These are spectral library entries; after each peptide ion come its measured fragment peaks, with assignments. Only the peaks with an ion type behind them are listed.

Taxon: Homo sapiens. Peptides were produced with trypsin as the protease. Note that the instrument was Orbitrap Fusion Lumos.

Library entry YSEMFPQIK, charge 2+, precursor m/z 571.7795
120.080	15	imm. F
129.102	6	y1-18
130.086	4	y1-17
136.075	100	imm. Y
147.112	7	y1
189.086	3	int(SE-28)
199.071	4	int(SE-18)
217.081	7	int(SE)
223.107	36	a2
226.118	22	int(PQ)
233.092	17	b2-18
251.102	15	b2
260.197	9	y2
261.090	3	int(EM)
339.202	12	int(PQI)
348.122	6	int(SEM)
362.135	14	b3-18
371.230	4	y3-17
373.186	3	int(FPQ)
380.145	8	b3
388.255	4	y3
485.308	81	y4
632.375	27	y5
763.415	23	y6
874.447	6	y7-18
892.456	27	y7
961.479	5	y8-18
979.488	33	y8
Reliability: 99%

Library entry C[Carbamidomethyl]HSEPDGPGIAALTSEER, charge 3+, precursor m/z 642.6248
175.118	40	y1
242.149	35	int(GIA)
304.164	21	y2
325.186	20	int(GPGI)
415.192	24	y3-18
520.236	35	y4
621.284	78	y5
734.368	52	y6
783.270	38	b7
805.401	42	y7
876.435	100	y8
937.353	78	b9
Reliability: 99%

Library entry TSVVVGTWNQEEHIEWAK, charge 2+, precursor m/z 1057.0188
201.123	33	y2-17
218.150	18	y2
259.094	17	int(EE)
270.146	100	b3-18
288.156	59	b3
359.228	23	a4
387.225	57	b4
404.228	18	y3
533.272	19	y4
783.422	22	y6
1041.514	18	y8
1283.607	25	y10
1469.688	42	y11
1570.742	25	y12
1627.761	98	y13
1709.824	22	b15
1726.837	43	y14
Reliability: 99%